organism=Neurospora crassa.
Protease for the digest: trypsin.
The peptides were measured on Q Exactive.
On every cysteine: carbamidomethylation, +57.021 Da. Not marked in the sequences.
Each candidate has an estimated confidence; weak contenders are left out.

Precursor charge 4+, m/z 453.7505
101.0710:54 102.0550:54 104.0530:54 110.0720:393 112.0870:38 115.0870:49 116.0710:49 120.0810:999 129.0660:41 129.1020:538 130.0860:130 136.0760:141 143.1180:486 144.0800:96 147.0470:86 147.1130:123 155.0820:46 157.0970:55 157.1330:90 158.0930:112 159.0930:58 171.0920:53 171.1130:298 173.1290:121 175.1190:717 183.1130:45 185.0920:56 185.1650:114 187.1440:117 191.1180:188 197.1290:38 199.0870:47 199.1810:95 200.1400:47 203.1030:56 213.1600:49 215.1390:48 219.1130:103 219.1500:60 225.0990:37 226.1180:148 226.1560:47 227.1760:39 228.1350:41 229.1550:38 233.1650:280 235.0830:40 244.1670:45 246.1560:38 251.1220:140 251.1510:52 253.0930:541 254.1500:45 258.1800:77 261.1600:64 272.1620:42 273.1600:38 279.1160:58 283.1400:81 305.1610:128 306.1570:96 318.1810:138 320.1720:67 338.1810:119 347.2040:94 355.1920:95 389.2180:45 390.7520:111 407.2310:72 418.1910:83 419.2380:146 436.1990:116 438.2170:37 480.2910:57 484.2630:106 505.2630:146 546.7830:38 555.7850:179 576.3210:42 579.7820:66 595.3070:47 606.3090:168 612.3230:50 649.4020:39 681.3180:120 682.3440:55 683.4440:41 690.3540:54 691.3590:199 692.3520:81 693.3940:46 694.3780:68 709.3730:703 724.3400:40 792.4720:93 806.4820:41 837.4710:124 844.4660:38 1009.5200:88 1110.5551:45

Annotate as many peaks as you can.
175.1190 -> y1; 246.1560 -> y2; 347.2040 -> y3; 484.2630 -> y4; 612.3230 -> y5; 709.3730 -> y6; 355.1920 -> y6++; 837.4710 -> y7; 419.2380 -> y7++; 1009.5200 -> y9; 505.2630 -> y9++; 1110.5551 -> y10; 555.7850 -> y10++; 606.3090 -> y11++; 691.3590 -> y13++; 171.1130 -> b2; 318.1810 -> b3; 158.0930 -> y1-NH3; 692.3520 -> y6-NH3; 546.7830 -> y10-H2O++; 143.1180 -> a2; 185.0920 -> int(TT-H2O); 187.1440 -> int(LT-CO); 191.1180 -> int(AF-CO); 197.1290 -> int(LT-H2O); 203.1030 -> int(TT); 215.1390 -> int(LT); 219.1130 -> int(AF); 226.1180 -> int(PQ); 226.1560 -> int(KP); 233.1650 -> int(FL-CO); 254.1500 -> int(GLT-H2O); 261.1600 -> int(FL); 272.1620 -> int(GLT); 389.2180 -> int(AFLG); 101.0710 -> imm(Q); 110.0720 -> imm(H); 112.0870 -> imm(R-NH3); 120.0810 -> imm(F)

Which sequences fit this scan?
* VAFLGLTTGDKPQHTAR 99%

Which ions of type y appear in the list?
y1, y2, y3, y4, y5, y6, y7, y9, y10, y11 and y13.

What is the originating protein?
Mmc1 C-terminal domain-containing protein (NCU03624, Q1K7Q9), residues 141 to 157.

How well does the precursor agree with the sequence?
Theoretical m/z = 453.7495, thus error = +2.2 ppm.